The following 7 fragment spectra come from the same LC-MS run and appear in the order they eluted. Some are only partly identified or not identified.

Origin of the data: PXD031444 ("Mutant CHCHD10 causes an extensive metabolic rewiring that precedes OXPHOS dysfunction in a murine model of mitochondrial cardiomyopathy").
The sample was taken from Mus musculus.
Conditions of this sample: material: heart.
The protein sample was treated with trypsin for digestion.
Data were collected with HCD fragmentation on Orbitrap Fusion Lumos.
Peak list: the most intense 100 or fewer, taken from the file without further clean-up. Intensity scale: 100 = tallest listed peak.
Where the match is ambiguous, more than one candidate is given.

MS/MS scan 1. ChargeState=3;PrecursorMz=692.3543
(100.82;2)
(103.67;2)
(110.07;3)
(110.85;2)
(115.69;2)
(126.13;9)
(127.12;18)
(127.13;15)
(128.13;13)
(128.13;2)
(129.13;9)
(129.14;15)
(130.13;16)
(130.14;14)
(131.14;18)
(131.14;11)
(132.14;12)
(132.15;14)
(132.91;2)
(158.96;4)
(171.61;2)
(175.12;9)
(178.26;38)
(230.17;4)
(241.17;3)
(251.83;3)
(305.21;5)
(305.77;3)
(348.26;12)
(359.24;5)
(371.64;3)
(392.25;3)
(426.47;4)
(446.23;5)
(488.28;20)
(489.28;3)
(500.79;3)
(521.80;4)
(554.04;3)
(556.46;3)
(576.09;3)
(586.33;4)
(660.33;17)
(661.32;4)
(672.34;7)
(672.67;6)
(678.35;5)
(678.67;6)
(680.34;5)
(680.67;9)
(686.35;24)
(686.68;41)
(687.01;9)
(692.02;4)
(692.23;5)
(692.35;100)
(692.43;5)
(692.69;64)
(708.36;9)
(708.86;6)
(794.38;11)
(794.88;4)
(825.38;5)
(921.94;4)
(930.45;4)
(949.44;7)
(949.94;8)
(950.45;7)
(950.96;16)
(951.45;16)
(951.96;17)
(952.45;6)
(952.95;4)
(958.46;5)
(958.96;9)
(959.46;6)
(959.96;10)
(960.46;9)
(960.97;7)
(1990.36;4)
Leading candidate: [TMTpro]-SPSPGRREEDGDELAR 90%
Modified residues: a TMTpro tag on the N-terminus | Precursor mass error: +2.2 ppm | Taxon: Mus musculus
Fragment assignments: reporter (126.13); reporter (127.12); reporter (127.13); reporter (128.13); reporter (128.13); reporter (129.13); reporter (129.14); reporter (130.13); reporter (130.14); reporter (131.14); reporter (131.14); reporter (132.14); reporter (132.15); y1 (175.12); cleaved tag (305.21); y3 (359.24); b1 (392.25); y4 (488.28); y4 isotope (489.28); b7++ (521.80); b8++ (586.33); y6 (660.33); precursor-H2O+++ (686.35); precursor-NH3+++ (686.68); precursor-NH3+++ isotope (687.01); precursor+++ (692.35); precursor+++ isotope (692.69); b10++ (708.36); b10++ isotope (708.86); b12++ (794.38); b12++ isotope (794.88); b15++ (950.96); b15++ isotope (951.45); b15++ 2nd isotope (951.96); b15++ 3rd isotope (952.45)

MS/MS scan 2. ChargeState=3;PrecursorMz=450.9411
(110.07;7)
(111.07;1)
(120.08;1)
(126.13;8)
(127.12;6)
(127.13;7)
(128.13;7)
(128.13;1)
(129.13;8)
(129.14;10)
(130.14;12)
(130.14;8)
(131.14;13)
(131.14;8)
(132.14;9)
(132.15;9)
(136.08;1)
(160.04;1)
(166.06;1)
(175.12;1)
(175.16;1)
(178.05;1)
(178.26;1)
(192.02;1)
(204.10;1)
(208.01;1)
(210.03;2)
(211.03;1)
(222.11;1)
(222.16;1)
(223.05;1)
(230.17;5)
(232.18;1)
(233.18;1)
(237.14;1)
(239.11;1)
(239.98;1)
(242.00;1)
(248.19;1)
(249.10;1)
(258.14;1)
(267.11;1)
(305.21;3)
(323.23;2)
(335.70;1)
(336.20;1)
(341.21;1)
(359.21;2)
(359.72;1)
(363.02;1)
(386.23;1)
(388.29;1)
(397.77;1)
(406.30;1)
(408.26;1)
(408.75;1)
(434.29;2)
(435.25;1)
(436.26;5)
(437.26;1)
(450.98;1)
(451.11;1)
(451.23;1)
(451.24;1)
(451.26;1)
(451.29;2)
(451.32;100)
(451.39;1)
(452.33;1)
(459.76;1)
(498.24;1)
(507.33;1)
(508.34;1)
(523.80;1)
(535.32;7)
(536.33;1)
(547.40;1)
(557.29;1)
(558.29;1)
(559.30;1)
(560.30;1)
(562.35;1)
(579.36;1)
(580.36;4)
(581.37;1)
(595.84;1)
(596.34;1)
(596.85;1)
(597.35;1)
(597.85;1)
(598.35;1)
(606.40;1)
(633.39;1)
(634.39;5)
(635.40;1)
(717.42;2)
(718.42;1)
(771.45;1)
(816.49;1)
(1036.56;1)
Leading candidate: [TMTpro]-MVVTNLLTR 55%
Fragment assignments: reporter (126.13); reporter (127.12); reporter (127.13); reporter (128.13); reporter (128.13); reporter (129.13); reporter (129.14); reporter (130.14); reporter (130.14); reporter (131.14); reporter (131.14); reporter (132.14); reporter (132.15); y1 (175.12); cleaved tag (305.21); y6++ (359.21); y6++ isotope (359.72); a1 (408.26); y7++ (408.75); b1 (436.26); b1 isotope (437.26); a2 (507.33); b2 (535.32); b2 isotope (536.33); a3 (606.40); b3 (634.39); b3 isotope (635.40); y6 (717.42); y6 isotope (718.42); y7 (816.49)

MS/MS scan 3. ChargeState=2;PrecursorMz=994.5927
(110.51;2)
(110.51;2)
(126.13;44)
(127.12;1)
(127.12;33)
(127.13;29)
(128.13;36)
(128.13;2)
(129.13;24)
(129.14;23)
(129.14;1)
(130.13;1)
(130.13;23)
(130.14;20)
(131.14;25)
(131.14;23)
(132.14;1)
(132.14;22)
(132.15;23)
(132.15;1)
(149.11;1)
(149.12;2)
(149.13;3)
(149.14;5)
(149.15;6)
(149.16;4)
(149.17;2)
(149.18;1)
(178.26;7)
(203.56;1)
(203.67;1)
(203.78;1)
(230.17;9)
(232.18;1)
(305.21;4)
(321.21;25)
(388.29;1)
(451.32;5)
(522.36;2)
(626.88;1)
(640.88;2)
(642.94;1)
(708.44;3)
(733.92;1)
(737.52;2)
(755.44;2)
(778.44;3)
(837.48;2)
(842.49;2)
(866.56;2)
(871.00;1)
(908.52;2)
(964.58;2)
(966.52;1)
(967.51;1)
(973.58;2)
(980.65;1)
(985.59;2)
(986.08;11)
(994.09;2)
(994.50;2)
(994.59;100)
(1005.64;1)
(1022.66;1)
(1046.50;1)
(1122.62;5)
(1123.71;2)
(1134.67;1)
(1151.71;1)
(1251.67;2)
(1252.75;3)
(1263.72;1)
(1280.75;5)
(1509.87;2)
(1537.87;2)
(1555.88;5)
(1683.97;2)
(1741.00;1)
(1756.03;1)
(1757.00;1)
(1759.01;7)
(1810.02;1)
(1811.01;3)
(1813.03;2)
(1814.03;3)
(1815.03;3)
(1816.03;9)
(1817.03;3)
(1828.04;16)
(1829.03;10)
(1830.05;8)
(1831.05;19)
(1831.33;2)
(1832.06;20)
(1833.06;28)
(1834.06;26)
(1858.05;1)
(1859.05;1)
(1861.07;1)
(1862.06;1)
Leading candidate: [TMTpro]-K[TMTpro]EREEWAK[TMTpro] 99%
Modified residues: a TMTpro tag on the N-terminus, a TMTpro tag on K1 and a TMTpro tag on K8 | Precursor mass error: +1.8 ppm | Taxon: Mus musculus
Fragment assignments: reporter (126.13); reporter (127.12); reporter (127.12); reporter (127.13); reporter (128.13); reporter (128.13); reporter (129.13); reporter (129.14); reporter (129.14); reporter (130.13); reporter (130.13); reporter (130.14); reporter (131.14); reporter (131.14); reporter (132.14); reporter (132.14); reporter (132.15); reporter (132.15); cleaved tag (305.21); y1 (451.32); y2 (522.36); b5++ (640.88); y3 (708.44); b6++ (733.92); b1 (737.52); y4 (837.48); b2 (866.56); y5 (966.52); y5 isotope (967.51); precursor-H2O++ (985.59); precursor-NH3++ (986.08); precursor++ (994.59); b3-NH3 (1005.64); b3 (1022.66); y6 (1122.62); a4 (1123.71); b4-NH3 (1134.67); b4 (1151.71); y7 (1251.67); a5 (1252.75); b5-NH3 (1263.72); b5 (1280.75); a7 (1509.87); b7 (1537.87)

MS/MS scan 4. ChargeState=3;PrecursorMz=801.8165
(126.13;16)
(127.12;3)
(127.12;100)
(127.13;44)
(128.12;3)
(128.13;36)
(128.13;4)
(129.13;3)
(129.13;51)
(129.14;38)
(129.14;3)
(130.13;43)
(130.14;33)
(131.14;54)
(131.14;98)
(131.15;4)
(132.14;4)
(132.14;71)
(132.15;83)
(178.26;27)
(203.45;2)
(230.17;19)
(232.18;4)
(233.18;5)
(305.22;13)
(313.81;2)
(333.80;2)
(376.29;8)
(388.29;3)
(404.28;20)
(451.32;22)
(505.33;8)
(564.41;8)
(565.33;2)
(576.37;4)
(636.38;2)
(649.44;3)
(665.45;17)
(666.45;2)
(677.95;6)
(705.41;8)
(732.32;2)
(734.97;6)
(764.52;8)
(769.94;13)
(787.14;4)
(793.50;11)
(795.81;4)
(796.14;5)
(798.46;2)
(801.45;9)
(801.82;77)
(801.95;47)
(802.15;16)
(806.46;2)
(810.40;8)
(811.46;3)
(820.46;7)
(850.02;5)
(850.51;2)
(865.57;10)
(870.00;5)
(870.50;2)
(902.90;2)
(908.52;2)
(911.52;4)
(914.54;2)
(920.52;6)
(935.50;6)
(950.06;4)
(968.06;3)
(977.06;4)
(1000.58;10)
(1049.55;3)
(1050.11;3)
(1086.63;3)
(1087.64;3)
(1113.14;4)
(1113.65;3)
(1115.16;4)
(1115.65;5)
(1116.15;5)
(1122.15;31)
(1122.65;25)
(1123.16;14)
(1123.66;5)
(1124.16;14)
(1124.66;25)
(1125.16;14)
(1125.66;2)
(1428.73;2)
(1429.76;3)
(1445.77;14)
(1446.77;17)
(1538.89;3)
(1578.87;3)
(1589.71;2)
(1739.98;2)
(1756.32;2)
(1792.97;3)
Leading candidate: [TMTpro]-VTAETENGK[TMTpro]TVTIK[TMTpro] 99%
Modified residues: a TMTpro tag on the N-terminus, a TMTpro tag on K9 and a TMTpro tag on K14 | Precursor mass error: +3.1 ppm | Taxon: Mus musculus
Fragment assignments: reporter (126.13); reporter (127.12); reporter (127.12); reporter (127.13); reporter (128.12); reporter (128.13); reporter (128.13); reporter (129.13); reporter (129.13); reporter (129.14); reporter (129.14); reporter (130.13); reporter (130.14); reporter (131.14); reporter (131.14); reporter (131.15); reporter (132.14); reporter (132.14); reporter (132.15); cleaved tag (305.22); a1 (376.29); b1 (404.28); y1 (451.32); b2 (505.33); y2 (564.41); b3 (576.37); y6++ (649.44); y3 (665.45); y3 isotope (666.45); y7++ (677.95); b4 (705.41); y8++ (734.97); y4 (764.52); b9++ (769.94); precursor-H2O+++ (795.81); precursor-H2O+++ isotope (796.14); precursor+++ (801.82); precursor+++ isotope (802.15); b5 (806.46); b10-H2O++ (811.46); b10++ (820.46); y10++ (850.02); y5 (865.57); b11++ (870.00); b11++ isotope (870.50); b12-H2O++ (911.52); y11++ (914.54); b12++ (920.52); b6 (935.50); y12++ (950.06); b13-H2O++ (968.06); b13++ (977.06); y13++ (1000.58); b7 (1049.55)

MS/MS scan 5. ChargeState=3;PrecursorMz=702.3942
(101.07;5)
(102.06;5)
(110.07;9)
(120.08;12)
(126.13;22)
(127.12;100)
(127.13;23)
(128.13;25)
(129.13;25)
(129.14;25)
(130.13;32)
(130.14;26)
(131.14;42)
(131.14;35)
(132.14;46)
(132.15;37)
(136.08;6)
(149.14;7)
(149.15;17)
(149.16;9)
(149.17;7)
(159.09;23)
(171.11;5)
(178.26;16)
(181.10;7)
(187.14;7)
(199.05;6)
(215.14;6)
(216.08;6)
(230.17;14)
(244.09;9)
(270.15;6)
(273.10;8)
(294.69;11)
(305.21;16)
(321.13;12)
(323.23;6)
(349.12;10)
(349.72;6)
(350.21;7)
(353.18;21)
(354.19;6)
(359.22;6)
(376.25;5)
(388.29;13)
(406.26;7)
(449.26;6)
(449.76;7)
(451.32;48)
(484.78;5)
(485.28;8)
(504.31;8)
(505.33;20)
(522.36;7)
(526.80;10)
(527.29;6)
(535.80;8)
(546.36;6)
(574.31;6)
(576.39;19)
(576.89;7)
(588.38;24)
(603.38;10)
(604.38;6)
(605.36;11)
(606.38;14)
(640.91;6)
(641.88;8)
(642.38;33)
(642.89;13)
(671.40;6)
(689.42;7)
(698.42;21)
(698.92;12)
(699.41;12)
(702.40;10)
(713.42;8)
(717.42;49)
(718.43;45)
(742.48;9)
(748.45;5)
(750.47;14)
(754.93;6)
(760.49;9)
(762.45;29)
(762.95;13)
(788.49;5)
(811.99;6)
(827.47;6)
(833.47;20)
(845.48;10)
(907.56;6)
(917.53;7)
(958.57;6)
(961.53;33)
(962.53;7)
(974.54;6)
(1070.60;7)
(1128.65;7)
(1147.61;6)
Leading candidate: [TMTpro]-AQTLDQWLEQHK[TMTpro] 98%
Modified residues: a TMTpro tag on the N-terminus and a TMTpro tag on K12 | Precursor mass error: +2.2 ppm | Taxon: Mus musculus
Fragment assignments: imm(Q) (101.07); imm(E) (102.06); imm(H) (110.07); reporter (126.13); reporter (127.12); reporter (127.13); reporter (128.13); reporter (129.13); reporter (129.14); reporter (130.13); reporter (130.14); reporter (131.14); reporter (131.14); reporter (132.14); reporter (132.15); imm(W) (159.09); y2++ (294.69); cleaved tag (305.21); y3-NH3++ (350.21); b1 (376.25); y1 (451.32); b2 (504.31); y2 (588.38); b3 (605.36); y3-NH3 (699.41); precursor+++ (702.40); y4-H2O (827.47); b5 (833.47); y4 (845.48); y5 (958.57); b6 (961.53); b6 isotope (962.53); b7 (1147.61)

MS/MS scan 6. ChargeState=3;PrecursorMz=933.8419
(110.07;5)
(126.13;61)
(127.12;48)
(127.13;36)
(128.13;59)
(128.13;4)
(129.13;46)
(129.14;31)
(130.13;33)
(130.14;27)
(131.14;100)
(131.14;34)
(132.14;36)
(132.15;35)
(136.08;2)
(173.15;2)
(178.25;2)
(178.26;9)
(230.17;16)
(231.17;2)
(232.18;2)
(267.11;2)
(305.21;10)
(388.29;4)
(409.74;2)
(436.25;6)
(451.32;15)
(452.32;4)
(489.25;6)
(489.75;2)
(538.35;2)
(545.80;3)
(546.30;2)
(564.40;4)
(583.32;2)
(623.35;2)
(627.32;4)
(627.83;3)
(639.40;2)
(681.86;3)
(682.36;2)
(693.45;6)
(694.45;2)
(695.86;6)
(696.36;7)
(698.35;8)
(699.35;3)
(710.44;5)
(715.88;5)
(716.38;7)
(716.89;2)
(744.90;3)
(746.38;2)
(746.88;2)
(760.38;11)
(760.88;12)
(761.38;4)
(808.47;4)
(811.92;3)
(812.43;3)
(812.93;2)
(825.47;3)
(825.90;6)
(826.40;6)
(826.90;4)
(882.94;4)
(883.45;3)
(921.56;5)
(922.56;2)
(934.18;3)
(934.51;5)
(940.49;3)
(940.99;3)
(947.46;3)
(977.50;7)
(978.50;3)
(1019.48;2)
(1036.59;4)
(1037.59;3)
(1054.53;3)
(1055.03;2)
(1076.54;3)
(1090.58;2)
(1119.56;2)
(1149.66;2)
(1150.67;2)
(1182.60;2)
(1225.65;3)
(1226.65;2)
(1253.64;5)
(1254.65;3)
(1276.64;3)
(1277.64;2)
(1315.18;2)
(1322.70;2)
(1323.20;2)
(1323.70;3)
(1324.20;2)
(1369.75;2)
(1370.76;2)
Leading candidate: [TMTpro]-MFDK[TMTpro]NADGYIDLDELK[TMTpro] 99%
Modified residues: a TMTpro tag on the N-terminus, a TMTpro tag on K4 and a TMTpro tag on K16 | Precursor mass error: +2.0 ppm | Taxon: Mus musculus
Fragment assignments: reporter (126.13); reporter (127.12); reporter (127.13); reporter (128.13); reporter (128.13); reporter (129.13); reporter (129.14); reporter (130.13); reporter (130.14); reporter (131.14); reporter (131.14); reporter (132.14); reporter (132.15); imm(Y) (136.08); cleaved tag (305.21); b1 (436.25); y1 (451.32); y1 isotope (452.32); y2 (564.40); b2 (583.32); y3 (693.45); y3 isotope (694.45); b3 (698.35); b3 isotope (699.35); b7++ (715.88); b7++ isotope (716.38); b7++ 2nd isotope (716.89); y4 (808.47); y5 (921.56); y5 isotope (922.56); y6 (1036.59); y6 isotope (1037.59); y7 (1149.66); y7 isotope (1150.67); y9 (1369.75); y9 isotope (1370.76)

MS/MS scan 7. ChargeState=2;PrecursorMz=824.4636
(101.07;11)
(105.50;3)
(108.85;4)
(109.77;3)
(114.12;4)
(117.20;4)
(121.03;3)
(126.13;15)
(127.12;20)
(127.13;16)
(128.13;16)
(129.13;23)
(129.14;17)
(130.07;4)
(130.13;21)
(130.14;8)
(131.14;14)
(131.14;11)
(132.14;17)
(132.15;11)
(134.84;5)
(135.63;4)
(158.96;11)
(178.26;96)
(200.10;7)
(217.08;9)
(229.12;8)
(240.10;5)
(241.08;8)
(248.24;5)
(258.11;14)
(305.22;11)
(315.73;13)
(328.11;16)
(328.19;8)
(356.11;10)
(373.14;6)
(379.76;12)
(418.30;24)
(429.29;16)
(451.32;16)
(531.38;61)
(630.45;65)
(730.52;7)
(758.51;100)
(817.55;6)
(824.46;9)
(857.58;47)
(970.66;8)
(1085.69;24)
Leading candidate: [TMTpro]-LLVQVLDAQEDT 99%
Modified residues: a TMTpro tag on the N-terminus | Precursor mass error: +4.5 ppm | Taxon: Mus musculus
Fragment assignments: imm(Q) (101.07); reporter (126.13); reporter (127.12); reporter (127.13); reporter (128.13); reporter (129.13); reporter (129.14); reporter (130.13); reporter (130.14); reporter (131.14); reporter (131.14); reporter (132.14); reporter (132.15); int AQ (200.10); y2-H2O (217.08); int LD (229.12); int QE-H2O (240.10); int QE (258.11); cleaved tag (305.22); int VLD (328.19); int QED (373.14); b1 (418.30); b2 (531.38); b3 (630.45); a4 (730.52); b4 (758.51); precursor++ (824.46); b5 (857.58); b6 (970.66); b7 (1085.69)